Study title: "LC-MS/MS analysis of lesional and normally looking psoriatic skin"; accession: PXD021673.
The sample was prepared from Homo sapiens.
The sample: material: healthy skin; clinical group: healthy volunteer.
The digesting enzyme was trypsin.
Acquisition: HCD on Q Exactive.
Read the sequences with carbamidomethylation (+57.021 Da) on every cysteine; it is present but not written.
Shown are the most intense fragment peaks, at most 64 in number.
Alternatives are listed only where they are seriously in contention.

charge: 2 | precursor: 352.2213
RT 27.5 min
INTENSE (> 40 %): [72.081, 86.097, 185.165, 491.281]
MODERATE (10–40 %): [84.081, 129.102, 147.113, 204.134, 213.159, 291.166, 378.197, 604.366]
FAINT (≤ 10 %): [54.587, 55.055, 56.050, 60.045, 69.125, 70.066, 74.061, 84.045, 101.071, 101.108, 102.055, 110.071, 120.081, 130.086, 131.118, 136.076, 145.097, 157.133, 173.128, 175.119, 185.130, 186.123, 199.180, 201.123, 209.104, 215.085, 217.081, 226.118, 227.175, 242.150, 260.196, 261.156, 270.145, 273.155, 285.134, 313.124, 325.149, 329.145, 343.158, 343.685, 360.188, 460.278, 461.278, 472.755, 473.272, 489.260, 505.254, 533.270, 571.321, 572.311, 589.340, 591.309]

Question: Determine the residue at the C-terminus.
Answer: K, lysine.

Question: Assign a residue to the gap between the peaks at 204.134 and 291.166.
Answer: The gap equals 87.032 and corresponds to serine (S), which has a residue mass of 87.032.

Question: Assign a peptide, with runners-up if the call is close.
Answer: VLISSGK
P(correct): 99%
Lower-ranked matches: -

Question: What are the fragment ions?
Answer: imm. S (60.045), imm. V (72.081), imm. K-NH3 (84.081), imm. L/I (86.097), imm. K (101.108), y1-H2O (129.102), y1-NH3 (130.086), y1 (147.113), internal IS-CO (173.128), a2 (185.165), y2-H2O (186.123), internal LI-CO (199.180), internal IS (201.123), y2 (204.134), b2 (213.159), internal LI (227.175), y3-H2O (273.155), y3 (291.166), y4-H2O (360.188), y4 (378.197), y5-H2O (473.272), y5 (491.281), y6 (604.366)

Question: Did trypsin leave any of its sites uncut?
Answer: None present.

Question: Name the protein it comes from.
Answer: Collagen alpha-3(VI) chain (COL6A3, P12111), residues 1341 to 1347.

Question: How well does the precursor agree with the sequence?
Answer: The theoretical value, m/z 352.2211, yields a relative error of +0.6 ppm.